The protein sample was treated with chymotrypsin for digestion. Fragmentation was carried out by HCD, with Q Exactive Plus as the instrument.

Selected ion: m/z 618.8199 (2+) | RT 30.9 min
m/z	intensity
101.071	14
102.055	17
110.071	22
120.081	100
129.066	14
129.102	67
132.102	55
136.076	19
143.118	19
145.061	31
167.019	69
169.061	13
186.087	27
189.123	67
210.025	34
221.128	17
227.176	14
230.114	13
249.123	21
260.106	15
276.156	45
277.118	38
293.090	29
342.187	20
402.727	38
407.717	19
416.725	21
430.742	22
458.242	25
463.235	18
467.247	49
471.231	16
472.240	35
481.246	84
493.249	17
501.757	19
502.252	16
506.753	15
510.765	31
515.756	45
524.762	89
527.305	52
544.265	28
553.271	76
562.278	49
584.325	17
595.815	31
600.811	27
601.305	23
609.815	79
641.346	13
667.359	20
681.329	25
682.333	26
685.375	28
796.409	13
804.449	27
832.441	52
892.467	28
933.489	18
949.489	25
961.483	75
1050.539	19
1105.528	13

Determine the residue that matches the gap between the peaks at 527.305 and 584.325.
Gap: 57.020 | Match: glycine (G) | Residue mass: 57.021

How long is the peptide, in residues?
The peptide is 13 residues long.

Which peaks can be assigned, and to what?
101.071 is a2; 102.055 is imm. E; 120.081 is imm. F; 129.066 is b2; 132.102 is y1; 145.061 is int. SG; 186.087 is b3; 189.123 is y2; 221.128 is int. TF-28; 249.123 is int. TF; 276.156 is y3; 277.118 is int. FE; 342.187 is b4; 407.717 is b9-18^2+; 416.725 is b9^2+; 472.240 is b10-18^2+; 481.246 is b10^2+; 515.756 is b11-18^2+; 524.762 is b11^2+; 527.305 is b6; 544.265 is b12-18^2+; 553.271 is b12^2+; 584.325 is b7; 609.815 is precursor-18^2+; 667.359 is b8-18; 685.375 is b8; 804.449 is a9; 832.441 is b9; 933.489 is a10; 961.483 is b10; 1105.528 is b12

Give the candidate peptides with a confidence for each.
AGGRGKGTFESGL (high, 99%)

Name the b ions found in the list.
b2, b3, b4, b6, b7, b8, b9, b10, b11 and b12.